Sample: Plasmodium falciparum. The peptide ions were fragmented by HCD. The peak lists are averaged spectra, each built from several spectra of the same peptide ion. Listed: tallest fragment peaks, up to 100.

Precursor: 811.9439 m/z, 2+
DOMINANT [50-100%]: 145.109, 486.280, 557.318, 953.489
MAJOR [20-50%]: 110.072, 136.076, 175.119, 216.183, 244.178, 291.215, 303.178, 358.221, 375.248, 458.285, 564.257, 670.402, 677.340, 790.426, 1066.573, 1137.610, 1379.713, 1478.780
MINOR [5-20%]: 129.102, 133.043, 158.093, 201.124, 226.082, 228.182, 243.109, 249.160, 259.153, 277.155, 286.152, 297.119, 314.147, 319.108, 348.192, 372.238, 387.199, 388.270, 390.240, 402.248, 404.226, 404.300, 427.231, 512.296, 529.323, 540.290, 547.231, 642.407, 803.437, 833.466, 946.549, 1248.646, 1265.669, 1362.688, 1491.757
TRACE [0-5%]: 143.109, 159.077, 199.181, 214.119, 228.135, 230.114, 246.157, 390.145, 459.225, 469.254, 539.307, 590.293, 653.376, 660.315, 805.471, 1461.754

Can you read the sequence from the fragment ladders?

A precursor at m/z 811.9439 with charge 2+ means a neutral mass of 1621.873 Da.

y ladder as read from the C-terminus, with water plus a proton (19.018) as the base:
y1 175.119: +156.101 = R
y2 246.157: +71.038 = A
y3 303.178: +57.021 = G
y4 404.226: +101.048 = T
y? 564.257: +160.031 = a gap that may be C + G (this step gives no order)
y? 677.340: +113.083 = L/I
y? 790.426: +113.086 = L/I
y? 953.489: +163.063 = Y
y? 1066.573: +113.084 = L/I
y? 1137.610: +71.037 = A
y? 1265.669: +128.059 = Q
y? 1379.713: +114.044 = N
Mass difference, last y ion to MH+: 243.17 = V with the terminal +144.10

b fragments, read from the N-terminus, starting with one proton (1.007):
b1 244.178: +243.171 = V with the terminal +144.10
b2 358.221: +114.043 = N
b3 486.280: +128.059 = Q
b4 557.318: +71.038 = A
b5 670.402: +113.084 = L/I
b6 833.466: +163.064 = Y
b7 946.549: +113.083 = L/I

The steps fix [iTRAQ4plex]-VNQALYLL[gap 160.031]TGAR, where a mass stands for residues that they leave open. Any L could be I.

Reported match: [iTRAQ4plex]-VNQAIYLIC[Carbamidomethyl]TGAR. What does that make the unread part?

160.031 = C[Carbamidomethyl] (calculated 160.031)
Whole peptide: calculated 1621.873 Da, measured 1621.873.

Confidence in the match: 99%
Fragment matches:
  133.043 immonium C(cam)
  136.076 immonium Y
  145.109 cleaved tag
  158.093 y1-NH3+
  159.077 internal-TG
  175.119 y1+
  216.183 a1+
  230.114 internal-TGA
  243.109 internal-NQ
  244.178 b1+
  246.157 y2+
  249.160 internal-IY-CO
  277.155 internal-IY
  286.152 y3-NH3+
  303.178 y3+
  314.147 internal-NQA
  319.108 internal-C[Carbamidomethyl]TG
  348.192 internal-AIY
  358.221 b2+
  387.199 y4-NH3+
  390.145 internal-C[Carbamidomethyl]TGA
  390.240 internal-IYL
  404.226 y4+
  427.231 internal-NQAI
  458.285 a3+
  469.254 b3-NH3+
  486.280 b3+
  529.323 a4+
  539.307 b4-H2O+
  540.290 b4-NH3+
  547.231 y5-NH3+
  557.318 b4+
  564.257 y5+
  642.407 a5+
  653.376 b5-NH3+
  660.315 y6-NH3+
  670.402 b5+
  677.340 y6+
  790.426 y7+
  803.437 precursor-NH3++
  805.471 a6+
  833.466 b6+
  946.549 b7+
  953.489 y8+
  1066.573 y9+
  1137.610 y10+
  1248.646 y11-NH3+
  1265.669 y11+
  1362.688 y12-NH3+
  1379.713 y12+